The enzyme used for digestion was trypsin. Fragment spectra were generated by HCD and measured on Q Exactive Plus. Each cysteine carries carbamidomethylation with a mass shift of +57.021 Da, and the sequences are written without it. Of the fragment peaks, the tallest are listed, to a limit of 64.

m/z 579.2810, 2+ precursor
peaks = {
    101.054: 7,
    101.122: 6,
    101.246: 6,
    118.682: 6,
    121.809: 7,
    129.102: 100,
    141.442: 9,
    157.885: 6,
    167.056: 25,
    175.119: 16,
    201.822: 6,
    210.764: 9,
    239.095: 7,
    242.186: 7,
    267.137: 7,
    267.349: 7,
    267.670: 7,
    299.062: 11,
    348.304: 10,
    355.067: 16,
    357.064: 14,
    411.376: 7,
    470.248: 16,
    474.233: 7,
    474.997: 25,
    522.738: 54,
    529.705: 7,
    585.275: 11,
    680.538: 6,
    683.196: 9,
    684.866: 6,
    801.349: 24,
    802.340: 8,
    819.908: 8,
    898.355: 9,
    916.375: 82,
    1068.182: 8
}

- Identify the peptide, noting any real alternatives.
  {"IKDSEDSAHR": "99%"}

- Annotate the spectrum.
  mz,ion
175.119,y1 +R
470.248,y4 +SAH
585.275,y5 +D
801.349,y7 +SE
916.375,y8 +D
522.738,y9²⁺ +K
242.186,b2 +IK

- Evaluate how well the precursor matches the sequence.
  +0.2 ppm, based on a calculated m/z of 579.2809.

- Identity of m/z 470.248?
  m/z 470.248: y4, the last 4 residues (SAHR), charge 1+.

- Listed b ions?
  b2.

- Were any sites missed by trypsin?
  1 skipped, after K2.